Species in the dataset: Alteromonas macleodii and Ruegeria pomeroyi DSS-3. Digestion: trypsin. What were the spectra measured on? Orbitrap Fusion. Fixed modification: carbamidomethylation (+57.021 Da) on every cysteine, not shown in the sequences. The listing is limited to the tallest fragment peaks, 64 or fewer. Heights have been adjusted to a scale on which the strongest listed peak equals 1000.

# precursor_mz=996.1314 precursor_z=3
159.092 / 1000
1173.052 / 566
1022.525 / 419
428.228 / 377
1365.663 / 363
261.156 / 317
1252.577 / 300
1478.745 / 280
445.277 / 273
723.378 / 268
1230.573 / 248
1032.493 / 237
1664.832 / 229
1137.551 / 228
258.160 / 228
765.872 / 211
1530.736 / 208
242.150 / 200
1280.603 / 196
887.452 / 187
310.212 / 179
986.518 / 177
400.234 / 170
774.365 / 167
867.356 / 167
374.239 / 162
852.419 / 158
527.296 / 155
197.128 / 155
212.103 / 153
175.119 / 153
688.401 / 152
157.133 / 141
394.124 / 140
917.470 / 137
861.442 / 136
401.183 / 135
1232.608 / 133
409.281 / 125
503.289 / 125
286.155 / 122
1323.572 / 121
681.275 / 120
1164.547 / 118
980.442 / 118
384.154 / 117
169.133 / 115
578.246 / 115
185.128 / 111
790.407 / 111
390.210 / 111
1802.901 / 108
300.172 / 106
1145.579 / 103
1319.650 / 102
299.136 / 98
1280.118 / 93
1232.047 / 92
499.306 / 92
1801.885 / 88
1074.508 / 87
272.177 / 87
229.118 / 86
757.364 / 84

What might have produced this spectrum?
  AGIWVDPTGCQHWIIDDGLEGYLSQR: strong

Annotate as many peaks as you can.
159.092 → immonium W
175.119 → y1
229.118 → internal ID
242.150 → b3
258.160 → internal WV-CO
272.177 → internal IW-CO
286.155 → internal WV
300.172 → internal IW
390.210 → y3
400.234 → a4
401.183 → internal WVD
428.228 → b4
503.289 → y4
527.296 → b5
681.275 → internal PTGCQH
723.378 → y6
852.419 → y7
1022.525 → y9
1137.551 → y10
1164.547 → y20-NH3(2+)
1173.052 → y20(2+)
1230.573 → y21(2+)
1252.577 → y11
1365.663 → y12
1478.745 → y13
1664.832 → y14
1801.885 → y15
1802.901 → y15+i